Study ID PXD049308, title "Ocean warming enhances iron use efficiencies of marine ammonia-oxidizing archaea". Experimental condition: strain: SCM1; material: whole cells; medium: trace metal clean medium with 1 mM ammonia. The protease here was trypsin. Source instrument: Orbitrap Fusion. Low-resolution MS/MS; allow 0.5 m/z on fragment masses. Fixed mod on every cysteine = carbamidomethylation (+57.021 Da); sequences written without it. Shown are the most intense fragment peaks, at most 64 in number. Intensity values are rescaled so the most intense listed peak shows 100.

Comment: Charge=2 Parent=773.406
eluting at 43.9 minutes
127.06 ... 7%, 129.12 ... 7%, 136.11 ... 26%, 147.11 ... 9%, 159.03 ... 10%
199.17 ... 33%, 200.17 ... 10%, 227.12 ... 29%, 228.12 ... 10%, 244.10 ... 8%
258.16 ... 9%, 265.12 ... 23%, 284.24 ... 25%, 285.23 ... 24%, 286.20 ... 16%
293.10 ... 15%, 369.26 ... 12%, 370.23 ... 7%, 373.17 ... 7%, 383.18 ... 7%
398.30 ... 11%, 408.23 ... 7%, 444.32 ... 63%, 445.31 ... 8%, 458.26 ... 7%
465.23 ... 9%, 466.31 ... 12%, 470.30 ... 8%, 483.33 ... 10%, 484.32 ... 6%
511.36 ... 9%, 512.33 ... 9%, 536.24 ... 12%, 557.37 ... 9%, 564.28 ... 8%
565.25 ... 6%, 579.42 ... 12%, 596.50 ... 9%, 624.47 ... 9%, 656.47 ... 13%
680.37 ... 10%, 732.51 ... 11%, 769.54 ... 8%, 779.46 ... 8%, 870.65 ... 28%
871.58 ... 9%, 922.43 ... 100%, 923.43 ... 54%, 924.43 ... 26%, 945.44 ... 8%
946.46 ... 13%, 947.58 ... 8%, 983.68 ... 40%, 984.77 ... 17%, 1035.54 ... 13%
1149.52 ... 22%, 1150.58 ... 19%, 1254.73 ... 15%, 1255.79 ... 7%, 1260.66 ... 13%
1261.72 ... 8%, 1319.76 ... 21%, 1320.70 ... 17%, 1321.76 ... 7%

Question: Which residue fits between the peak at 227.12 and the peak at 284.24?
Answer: Spacing 57.12 -> glycine (G), residue mass 57.02.

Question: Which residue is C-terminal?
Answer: Lysine (K)

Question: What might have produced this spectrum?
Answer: {"ILGLNIPEMTEGMK": "almost certain, 99%"}

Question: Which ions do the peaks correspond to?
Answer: 129.12 -> y1-H2O, 147.11 -> y1, 199.17 -> a2, 227.12 -> b2, 284.24 -> b3, 369.26 -> a4, 483.33 -> a5, 511.36 -> b5, 565.25 -> y5, 596.50 -> a6, 624.47 -> b6, 922.43 -> y8, 923.43 -> y8 iso1, 1035.54 -> y9, 1149.52 -> y10, 1150.58 -> y10 iso1, 1319.76 -> y12, 1320.70 -> y12 iso1